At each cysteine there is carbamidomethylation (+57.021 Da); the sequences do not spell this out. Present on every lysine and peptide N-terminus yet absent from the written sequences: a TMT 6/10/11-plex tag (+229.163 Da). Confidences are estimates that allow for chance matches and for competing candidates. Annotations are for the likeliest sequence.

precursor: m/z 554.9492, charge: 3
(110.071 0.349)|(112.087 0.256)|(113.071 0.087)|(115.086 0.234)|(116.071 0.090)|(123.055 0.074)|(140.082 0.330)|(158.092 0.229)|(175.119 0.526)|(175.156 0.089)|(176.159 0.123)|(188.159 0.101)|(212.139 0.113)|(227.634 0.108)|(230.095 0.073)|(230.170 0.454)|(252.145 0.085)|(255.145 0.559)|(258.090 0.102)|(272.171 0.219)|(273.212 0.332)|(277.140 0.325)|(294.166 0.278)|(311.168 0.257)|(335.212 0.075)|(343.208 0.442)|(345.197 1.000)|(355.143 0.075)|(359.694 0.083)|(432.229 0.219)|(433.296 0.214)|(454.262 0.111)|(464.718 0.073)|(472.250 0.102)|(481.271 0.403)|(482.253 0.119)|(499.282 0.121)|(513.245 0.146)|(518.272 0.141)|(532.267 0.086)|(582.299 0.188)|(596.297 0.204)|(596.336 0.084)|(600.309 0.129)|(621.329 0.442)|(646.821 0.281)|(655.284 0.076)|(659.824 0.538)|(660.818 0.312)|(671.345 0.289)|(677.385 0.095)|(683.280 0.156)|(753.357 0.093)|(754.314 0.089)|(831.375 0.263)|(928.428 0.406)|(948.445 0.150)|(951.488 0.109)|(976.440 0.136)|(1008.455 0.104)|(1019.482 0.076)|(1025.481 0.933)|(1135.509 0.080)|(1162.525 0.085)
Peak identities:
| m/z | ion |
|---|---|
| 175.119 | y(1) +R |
| 272.171 | y(2) +P |
| 343.208 | y(3) +A |
| 472.250 | y(4) +E |
| 600.309 | y(5) +Q |
| 671.345 | y(6) +A |
| 831.375 | y(7) +C |
| 928.428 | y(8) +P |
| 464.718 | y(8)++ |
| 1025.481 | y(9) +P |
| 513.245 | y(9)++ |
| 659.824 | y(11)++ +HR |
| 345.197 | b(1) +D |
| 482.253 | b(2) +H |
| 532.267 | b(7)++ |
| 596.297 | b(8)++ +Q |
| 660.818 | b(9)++ +E |
| 158.092 | y(1)-NH3 |
| 255.145 | y(2)-NH3 |
| 582.299 | y(5)-H2O |
| 1008.455 | y(9)-NH3 |
| 621.329 | b(3)-NH3 |
| 311.168 | b(3)-NH3++ |
| 359.694 | b(4)-NH3++ |
| 454.262 | a(2) |
| 230.095 | internal PC-CO |
| 258.090 | internal PC |
| 294.166 | internal HR |
| 355.143 | internal PPC |
| 683.280 | internal PPCAQE |
| 110.071 | H immonium |
| 112.087 | R-NH3 immonium |
| 230.170 | intact tag |
Likeliest peptide: DHRPPCAQEAPR
How sure: 99%
Chemical formula: C66[13C]4H112N23[15N]O21S
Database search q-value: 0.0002
Source protein: Sequestosome-1 (SQSTM1, Q13501)
Precursor neutral mass: 1661.826 Da

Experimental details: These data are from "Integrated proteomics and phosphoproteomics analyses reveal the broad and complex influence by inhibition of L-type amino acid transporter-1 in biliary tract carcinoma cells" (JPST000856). The origin of the sample is Homo sapiens. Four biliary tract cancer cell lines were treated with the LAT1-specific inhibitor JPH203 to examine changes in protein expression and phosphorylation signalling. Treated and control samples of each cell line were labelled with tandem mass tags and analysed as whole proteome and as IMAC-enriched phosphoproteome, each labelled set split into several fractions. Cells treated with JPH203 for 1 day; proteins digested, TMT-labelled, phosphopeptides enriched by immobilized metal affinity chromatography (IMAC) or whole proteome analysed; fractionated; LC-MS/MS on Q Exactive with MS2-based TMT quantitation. Sample conditions: strain: KKU-100; material: biliary tract cancer cells; extract: whole proteome. Proteins were subjected to digestion with trypsin. Instrument used: Q Exactive.